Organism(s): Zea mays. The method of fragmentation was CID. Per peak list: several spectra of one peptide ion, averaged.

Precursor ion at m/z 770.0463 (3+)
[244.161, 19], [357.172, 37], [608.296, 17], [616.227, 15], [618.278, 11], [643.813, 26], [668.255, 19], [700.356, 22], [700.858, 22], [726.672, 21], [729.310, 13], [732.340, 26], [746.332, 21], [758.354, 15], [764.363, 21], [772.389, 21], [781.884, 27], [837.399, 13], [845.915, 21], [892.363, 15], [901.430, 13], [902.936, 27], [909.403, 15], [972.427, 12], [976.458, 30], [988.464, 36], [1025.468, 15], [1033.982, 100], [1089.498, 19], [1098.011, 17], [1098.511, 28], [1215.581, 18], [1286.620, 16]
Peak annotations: 244.161 y2, 772.389 y6, 901.430 y7, 988.464 y8, 1215.581 y10, 608.296 y10^2, 1286.620 y11, 643.813 y11^2, 700.356 y12^2, 781.884 y13^2, 845.915 y14^2, 902.936 y15^2, 1033.982 y17^2, 1098.011 y18^2, 732.340 y18^3, 357.172 b3, 618.278 b5, 746.332 b6, 909.403 b7, 837.399 b14^2, 1025.468 y17-17^2, 1089.498 y18-17^2, 729.310 b6-17, 892.363 b7-17, 764.363 prec-17^3, 700.858 y12^2 iso1, 1098.511 y18^2 iso1
Shortlist:
#1 IQDFNQYLANLSEHYDIPK, almost certain, 99%
Mods: none
Formula: C105H154N26O33
Theoretical neutral mass: 2307.1172 Da